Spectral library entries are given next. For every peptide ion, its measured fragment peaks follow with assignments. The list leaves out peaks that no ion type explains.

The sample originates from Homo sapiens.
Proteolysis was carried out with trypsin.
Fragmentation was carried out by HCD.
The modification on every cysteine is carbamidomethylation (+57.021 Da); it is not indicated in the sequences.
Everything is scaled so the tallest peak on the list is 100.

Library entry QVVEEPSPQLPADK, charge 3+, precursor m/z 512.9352
430.2312 100.0 y4+
384.7173 94.2 y7++
768.4226 68.9 y7+
129.1029 65.9 y1-H2O+
262.1410 52.4 y2+
585.2910 46.2 b5+
543.3178 40.5 y5+
567.2794 38.4 b5-H2O+
147.1135 29.5 y1+
228.1353 22.5 b2+
358.1621 21.0 internal VEE
130.0869 18.3 y1-NH3+
339.2035 16.6 internal PQL
200.1398 14.1 a2+
654.3491 13.9 y6-NH3+
671.3752 13.5 y6+
310.1763 12.6 b3-NH3+
284.1240 12.3 internal PAD
751.3719 12.1 b7-H2O+
622.3214 10.3 internal PQLPAD
456.2456 10.1 b4+
438.2352 9.6 b4-H2O+
Certainty: 0.99

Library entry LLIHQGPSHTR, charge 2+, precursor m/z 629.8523
654.3324 100.0 y6+
460.2292 84.8 y8++
782.3902 68.7 y7+
110.0718 55.7 Imm-H
919.4486 49.6 y8+
516.7703 47.5 y9++
227.1755 40.7 b2+
199.1807 31.2 a2+
251.1508 20.6 internal IH
266.1253 18.2 internal HQ
605.3763 15.1 b5+
621.3463 14.7 precursor-NH3++
449.3265 14.0 a4+
477.3204 13.7 b4+
573.3133 13.3 y10++
175.1194 12.5 y1+
765.3700 12.3 y7-NH3+
1032.5327 12.2 y9+
597.3118 12.1 y5+
379.2089 6.3 internal IHQ
383.1879 5.6 y7-NH3++
340.2614 4.0 b3+
223.1553 4.0 internal IH-CO
382.6980 3.5 y7-H2O++
413.2264 3.4 y3+
276.1655 2.9 y2+
Certainty: 0.99